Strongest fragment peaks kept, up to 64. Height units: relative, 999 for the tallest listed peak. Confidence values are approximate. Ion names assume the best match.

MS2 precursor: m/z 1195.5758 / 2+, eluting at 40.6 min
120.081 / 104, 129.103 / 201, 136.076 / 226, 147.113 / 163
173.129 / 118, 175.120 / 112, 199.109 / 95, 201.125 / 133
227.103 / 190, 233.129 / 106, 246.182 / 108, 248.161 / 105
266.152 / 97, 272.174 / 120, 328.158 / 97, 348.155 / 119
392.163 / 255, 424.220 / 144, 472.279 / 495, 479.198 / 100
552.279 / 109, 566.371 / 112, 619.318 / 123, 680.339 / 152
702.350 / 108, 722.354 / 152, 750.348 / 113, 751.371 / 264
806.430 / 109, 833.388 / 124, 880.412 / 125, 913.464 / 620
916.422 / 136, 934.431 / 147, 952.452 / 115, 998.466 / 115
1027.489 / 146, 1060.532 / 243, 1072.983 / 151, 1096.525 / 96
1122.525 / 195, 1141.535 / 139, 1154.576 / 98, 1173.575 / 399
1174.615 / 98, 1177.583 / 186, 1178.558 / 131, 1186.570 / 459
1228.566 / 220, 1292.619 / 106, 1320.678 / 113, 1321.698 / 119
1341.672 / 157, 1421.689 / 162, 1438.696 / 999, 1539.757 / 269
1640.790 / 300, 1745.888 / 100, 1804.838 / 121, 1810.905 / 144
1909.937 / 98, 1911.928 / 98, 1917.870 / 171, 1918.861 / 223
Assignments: 1438.70 y12, 1186.57 precursor-H2O^2, 1640.79 y14, 1539.76 y13, 751.37 y6, 392.16 b3, 136.08 immonium Y, 1228.57 y10, 129.10 y1-H2O, 147.11 y1, 1421.69 y12-NH3, 680.34 y5, 722.35 a7, 934.43 b9-H2O, 1027.49 y8, 424.22 y3, 1810.91 y16, 1141.54 y9, 201.13 int. LS, 880.41 y7, 833.39 b8-H2O, 348.16 int. PYS, 173.13 int. LS-CO, 952.45 b9, 750.35 b7, 552.28 y4, 120.08 immonium F, 479.20 b4, 1911.93 y17, 199.11 int. TP
Putative peptide: MPYSTGLTTPLSNFEAQQNYK
Estimated confidence: firm, 99%
Close rivals: none in contention
Modifications: none
Theoretical neutral mass: 2389.1260 Da
Precursor error: +4.6 ppm
Intensity explained: 51%
Bond coverage: 15 of 20
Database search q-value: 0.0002
Neutral mass: 2389.137 Da
Order taken from the database: M1-Y3, G6-L7, P10-L11, N19-Y20

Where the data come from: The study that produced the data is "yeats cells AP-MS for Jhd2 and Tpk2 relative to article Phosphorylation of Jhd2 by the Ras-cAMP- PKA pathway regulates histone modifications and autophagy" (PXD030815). Organism of origin: Saccharomyces cerevisiae. Sample details: material: affinity-purified protein complexes from cell lysate; medium: YPD rich medium; time: grown to OD600 1.0; extract: anti-FLAG or IgG bead affinity purification, on-bead trypsin digest. Cleaved with trypsin. Measured on Q Exactive HF (HCD).